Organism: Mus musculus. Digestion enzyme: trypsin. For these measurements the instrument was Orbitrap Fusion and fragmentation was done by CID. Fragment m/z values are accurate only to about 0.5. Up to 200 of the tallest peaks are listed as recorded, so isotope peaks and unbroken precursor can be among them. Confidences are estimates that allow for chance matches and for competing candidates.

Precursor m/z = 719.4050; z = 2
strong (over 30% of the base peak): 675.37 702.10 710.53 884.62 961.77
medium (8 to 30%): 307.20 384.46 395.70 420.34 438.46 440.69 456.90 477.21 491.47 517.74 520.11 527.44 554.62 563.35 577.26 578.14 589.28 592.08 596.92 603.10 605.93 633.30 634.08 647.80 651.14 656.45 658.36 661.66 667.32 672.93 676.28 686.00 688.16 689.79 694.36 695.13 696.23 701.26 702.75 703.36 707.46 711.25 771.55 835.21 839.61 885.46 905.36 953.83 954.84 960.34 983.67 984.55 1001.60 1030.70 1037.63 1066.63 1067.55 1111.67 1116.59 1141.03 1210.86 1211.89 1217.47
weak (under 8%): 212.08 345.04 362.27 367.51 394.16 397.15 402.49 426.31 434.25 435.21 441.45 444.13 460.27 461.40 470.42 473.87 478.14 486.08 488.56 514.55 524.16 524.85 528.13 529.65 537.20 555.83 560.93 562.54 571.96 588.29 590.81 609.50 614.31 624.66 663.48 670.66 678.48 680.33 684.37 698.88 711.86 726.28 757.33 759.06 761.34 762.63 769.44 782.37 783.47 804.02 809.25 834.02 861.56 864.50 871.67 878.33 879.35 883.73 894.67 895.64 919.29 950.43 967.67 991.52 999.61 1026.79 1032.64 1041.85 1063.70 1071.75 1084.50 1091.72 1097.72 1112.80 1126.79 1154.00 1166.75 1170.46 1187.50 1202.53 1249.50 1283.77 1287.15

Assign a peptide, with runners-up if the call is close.
QVVGAVIDEGLTTK[+8.0142] [99%]

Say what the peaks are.
y4	470.42
y5	527.44
y12^2	605.93
y6	656.45
parent-18^2	710.53
y7	771.55
y8	884.62
y8+i	885.46
y9	983.67
y9+i	984.55
y10-17	1037.63
b11-18	1063.70
y11	1111.67
y11+i	1112.80
y12	1210.86
y12+i	1211.89
b13	1283.77

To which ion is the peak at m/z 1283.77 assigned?
The peak at m/z 1283.77 comes from b13, that is, the first 13 residues (QVVGAVIDEGLTT), charge 1+.

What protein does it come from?
Uncharacterized protein C11orf98 homolog (Q9D937), residues 35 to 48; the same sequence is also encoded elsewhere (other genes: 2).

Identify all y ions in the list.
y4, y5, y6, y7, y8, y9, y11 and y12.